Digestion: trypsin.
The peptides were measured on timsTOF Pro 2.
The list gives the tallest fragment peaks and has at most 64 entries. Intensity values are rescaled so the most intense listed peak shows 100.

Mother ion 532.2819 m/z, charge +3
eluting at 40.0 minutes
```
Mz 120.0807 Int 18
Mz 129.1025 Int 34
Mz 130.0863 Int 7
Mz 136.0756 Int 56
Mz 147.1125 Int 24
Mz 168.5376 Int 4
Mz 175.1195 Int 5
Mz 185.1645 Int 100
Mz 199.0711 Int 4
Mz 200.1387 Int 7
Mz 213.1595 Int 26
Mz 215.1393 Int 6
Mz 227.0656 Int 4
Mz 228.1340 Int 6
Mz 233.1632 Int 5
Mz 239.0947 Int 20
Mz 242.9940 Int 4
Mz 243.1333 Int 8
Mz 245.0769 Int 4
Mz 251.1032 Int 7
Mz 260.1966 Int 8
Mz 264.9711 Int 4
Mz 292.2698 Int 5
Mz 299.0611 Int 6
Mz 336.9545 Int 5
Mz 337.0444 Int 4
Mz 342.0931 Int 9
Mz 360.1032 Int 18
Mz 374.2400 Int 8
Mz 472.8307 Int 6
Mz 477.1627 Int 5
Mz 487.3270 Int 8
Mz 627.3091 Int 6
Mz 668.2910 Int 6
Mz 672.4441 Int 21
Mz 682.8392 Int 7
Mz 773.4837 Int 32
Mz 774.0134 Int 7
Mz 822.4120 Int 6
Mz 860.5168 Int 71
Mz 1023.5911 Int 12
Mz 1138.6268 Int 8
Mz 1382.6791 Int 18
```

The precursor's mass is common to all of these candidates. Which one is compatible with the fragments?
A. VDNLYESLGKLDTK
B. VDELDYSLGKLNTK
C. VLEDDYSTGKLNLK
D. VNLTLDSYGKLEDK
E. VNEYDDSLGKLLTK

Candidate C, VLEDDYSTGKLNLK.

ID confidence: 0.99
What each peak is: 129.1025 y1-H2O, 130.0863 y1-NH3, 136.0756 immonium Y, 147.1125 y1, 185.1645 a2, 200.1387 internal LN-CO, 213.1595 b2, 215.1393 internal LE-CO, 227.0656 internal ED-H2O, 228.1340 internal LN, 243.1333 internal LE, 245.0769 internal ED, 251.1032 internal YS, 260.1966 y2, 342.0931 internal EDD-H2O, 360.1032 internal EDD, 374.2400 y3, 487.3270 y4, 672.4441 y6, 682.8392 y12-H2O 2+, 773.4837 y7, 860.5168 y8, 1023.5911 y9, 1138.6268 y10, 1382.6791 y12